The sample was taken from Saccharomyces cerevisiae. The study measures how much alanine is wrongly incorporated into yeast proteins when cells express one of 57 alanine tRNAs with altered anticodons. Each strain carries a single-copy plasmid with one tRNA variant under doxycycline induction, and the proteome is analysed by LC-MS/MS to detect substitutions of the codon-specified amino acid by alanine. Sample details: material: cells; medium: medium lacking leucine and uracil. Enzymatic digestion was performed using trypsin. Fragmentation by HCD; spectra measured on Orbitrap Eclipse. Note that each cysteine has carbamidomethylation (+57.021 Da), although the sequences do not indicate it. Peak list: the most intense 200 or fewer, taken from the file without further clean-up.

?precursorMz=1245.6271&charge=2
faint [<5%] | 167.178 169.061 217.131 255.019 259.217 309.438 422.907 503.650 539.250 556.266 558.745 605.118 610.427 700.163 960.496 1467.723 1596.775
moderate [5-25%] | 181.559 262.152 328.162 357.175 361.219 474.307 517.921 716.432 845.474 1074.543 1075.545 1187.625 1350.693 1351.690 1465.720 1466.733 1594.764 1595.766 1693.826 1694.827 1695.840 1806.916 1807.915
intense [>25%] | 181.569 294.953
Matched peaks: 262.152 y2; 328.162 b4; 357.175 int. QLD; 361.219 y3; 474.307 y4; 539.250 b6-NH3; 716.432 y6; 845.474 y7; 960.496 y8; 1074.543 y9; 1075.545 y9 M+1; 1187.625 y10; 1350.693 y11; 1351.690 y11 M+1; 1465.720 y12; 1466.733 y12 M+1; 1594.764 y13; 1595.766 y13 M+1; 1596.775 y13 M+2; 1693.826 y14; 1694.827 y14 M+1; 1695.840 y14 M+2; 1806.916 y15; 1807.915 y15 M+1
Candidate: AAGQLDQLVEDYINDELEIVSR
Assignment confidence: 0.99
Lower-ranked matches: none in contention
Chemical formula: C107H172N28O40; Bonds covered: 14 of 21; Protein: L-2-aminoadipate reductase (LYS2, P07702); Location: 350-371; Taxon: Saccharomyces cerevisiae; Measured neutral mass: 2489.240 Da; Residues whose order the peaks leave open: A1-Q4, L5-Q7, L17-E18, S21-R22